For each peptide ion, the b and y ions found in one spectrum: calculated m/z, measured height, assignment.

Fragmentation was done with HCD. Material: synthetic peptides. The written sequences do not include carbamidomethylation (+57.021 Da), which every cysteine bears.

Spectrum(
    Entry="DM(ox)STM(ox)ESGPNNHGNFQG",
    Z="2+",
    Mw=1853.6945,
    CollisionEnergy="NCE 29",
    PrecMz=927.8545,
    Mz=[204.098,263.070,350.102,351.166,451.149,598.185,659.290,727.227,773.333,814.259,826.309,890.339,984.428,1041.450,1128.482,1257.524,1404.560],
    abundance=[0.288,0.979,0.305,0.206,0.183,0.114,0.241,0.099,0.213,0.086,0.208,0.087,0.477,1.000,0.734,0.273,0.121],
    ion=["y2","b2","b3","y3","b4","b5","y6","b6","y7","b7","b15++","b16++","y9","y10","y11","y12","y13"]
)

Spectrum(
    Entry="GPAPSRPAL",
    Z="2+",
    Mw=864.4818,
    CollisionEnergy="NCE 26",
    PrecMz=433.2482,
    Mz=[132.102,155.081,203.139,226.119,283.656,300.192,320.692,323.171,332.182,356.211,367.701,404.737,456.293,543.325,566.305,640.378,711.415,734.394,808.468],
    abundance=[0.007,0.378,0.002,0.251,0.002,0.017,0.274,0.006,0.005,0.025,0.009,0.042,0.009,0.064,0.019,1.000,0.336,0.012,0.002],
    ion=["y1","b2","y2","b3","b6++","y3","y6++","b4","b7++","y7++","b8++","y8++","y4","y5","b6","y6","y7","b8","y8"]
)

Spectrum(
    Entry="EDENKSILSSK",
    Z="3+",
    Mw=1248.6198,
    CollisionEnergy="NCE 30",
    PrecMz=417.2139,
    Mz=[147.113,161.092,217.634,234.145,245.077,321.177,381.740,434.261,438.761,503.282,547.345,560.796,616.257,634.377,703.289,762.472],
    abundance=[0.445,0.010,0.070,0.475,0.039,1.000,0.044,0.958,0.059,0.036,0.135,0.084,0.014,0.195,0.046,0.035],
    ion=["y1","y3++","y4++","y2","b2","y3","y7++","y4","y8++","y9++","y5","y10++","b5","y6","b6","y7"]
)

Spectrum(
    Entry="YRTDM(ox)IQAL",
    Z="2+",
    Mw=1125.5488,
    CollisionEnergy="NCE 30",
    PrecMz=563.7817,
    Mz=[132.102,203.139,268.627,320.172,331.198,342.145,398.687,421.219,444.282,462.716,498.234,536.246,683.282,796.366,924.424,995.461],
    abundance=[0.379,0.470,0.011,0.056,0.060,0.391,0.175,0.012,0.012,0.217,0.203,0.178,1.000,0.606,0.743,0.258],
    ion=["y1","y2","b4++","b2","y3","b5++","b6++","b3","y4","b7++","b8++","b4","b5","b6","b7","b8"]
)

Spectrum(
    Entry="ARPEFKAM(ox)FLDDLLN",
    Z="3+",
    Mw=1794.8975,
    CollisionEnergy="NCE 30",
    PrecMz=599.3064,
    Mz=[133.061,228.146,246.145,454.241,474.242,547.776,601.309,604.318,661.832,702.367,719.345,729.404,775.887,800.441,832.429,947.477,1094.545,1207.629,1322.656,1437.683],
    abundance=[1.000,0.161,0.151,0.053,0.022,0.045,0.085,0.086,0.211,0.058,0.638,0.039,0.453,0.090,0.053,0.043,0.021,0.014,0.016,0.021],
    ion=["y1","b2","y2","b4","b8++","b9++","b5","b10++","b11++","y6","b12++","b6","b13++","b7","b14++","b8","b9","b10","b11","b12"]
)

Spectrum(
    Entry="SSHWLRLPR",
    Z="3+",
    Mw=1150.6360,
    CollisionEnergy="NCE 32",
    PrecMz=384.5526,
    Mz=[175.071,175.119,271.182,272.172,327.724,385.256,420.764,489.293,532.809],
    abundance=[0.060,0.612,0.056,0.151,0.123,0.284,1.000,0.463,0.241],
    ion=["b2","y1","y4++","y2","y5++","y3","y6++","y7++","y8++"]
)

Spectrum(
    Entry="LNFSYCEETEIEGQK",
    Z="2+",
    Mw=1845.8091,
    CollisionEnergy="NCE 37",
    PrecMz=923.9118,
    Mz=[147.113,228.134,332.193,375.203,461.235,574.320,703.362,804.410,933.452,1062.495,1222.526,1385.589,1472.621],
    abundance=[0.144,1.000,0.449,0.161,0.398,0.339,0.124,0.227,0.181,0.200,0.210,0.064,0.138],
    ion=["y1","b2","y3","b3","y4","y5","y6","y7","y8","y9","y10","y11","y12"]
)

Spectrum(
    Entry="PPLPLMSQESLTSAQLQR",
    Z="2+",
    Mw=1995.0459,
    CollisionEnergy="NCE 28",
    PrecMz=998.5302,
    Mz=[175.119,195.113,308.197,518.334,649.374,702.389,736.406,803.437,844.935,901.477,950.004,1003.553,1132.596,1260.654,1347.686,1478.727,1688.864],
    abundance=[0.254,0.270,1.000,0.151,0.227,0.223,0.141,0.240,0.444,0.185,0.184,0.307,0.252,0.216,0.444,0.296,0.579],
    ion=["y1","b2","b3","b5","b6","y6","b7","y7","y15++","y16++","y17++","y9","y10","y11","y12","y13","y15"]
)

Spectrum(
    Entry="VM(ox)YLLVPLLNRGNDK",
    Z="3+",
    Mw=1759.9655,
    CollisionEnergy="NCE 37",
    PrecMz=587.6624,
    Mz=[147.113,247.111,262.140,408.720,410.174,433.204,465.262,513.788,523.258,563.322,589.305,619.864,636.343,676.406,703.348,735.411,757.938,816.432,929.516,1026.569,1125.637,1238.722,1351.806],
    abundance=[0.083,0.295,0.013,0.012,0.111,0.026,0.025,0.661,0.043,0.093,0.009,0.036,0.010,0.014,0.088,0.011,0.027,0.192,0.115,1.000,0.095,0.072,0.008],
    ion=["y1","b2","y2","y7++","b3","y4","y8++","y9++","b4","y10++","y5","y11++","b5","y12++","y6","b6","y13++","y7","y8","y9","y10","y11","y12"]
)

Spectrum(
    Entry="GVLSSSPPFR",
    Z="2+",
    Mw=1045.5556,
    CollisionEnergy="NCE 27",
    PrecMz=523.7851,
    Mz=[157.097,175.119,270.181,302.166,345.682,357.213,419.240,444.245,445.740,516.293,531.277,603.325,690.357,777.389,872.451,890.473],
    abundance=[0.212,0.019,0.259,0.005,0.005,0.149,0.041,0.046,0.214,0.586,0.039,0.466,0.795,1.000,0.031,0.322],
    ion=["b2","y1","b3","y5++","y6++","b4","y3","b5","y8++","y4","b6","y5","y6","y7","b9","y8"]
)

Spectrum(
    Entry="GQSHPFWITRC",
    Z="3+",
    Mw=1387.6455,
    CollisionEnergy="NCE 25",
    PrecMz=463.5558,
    Mz=[179.048,186.087,218.602,275.144,335.150,368.184,410.178,420.693,436.197,477.235,490.245,549.281,558.774,602.290,605.809,654.299,735.361,840.379,882.429,979.482],
    abundance=[0.029,0.196,0.016,0.079,0.067,0.036,0.064,0.057,1.000,0.012,0.216,0.726,0.024,0.360,0.013,0.134,0.277,0.224,0.066,0.521],
    ion=["y1","b2","y3++","y4++","y2","y5++","b4","b7++","y3","b8++","y7++","y4","y8++","y9++","b10++","b6","y5","b7","y6","y7"]
)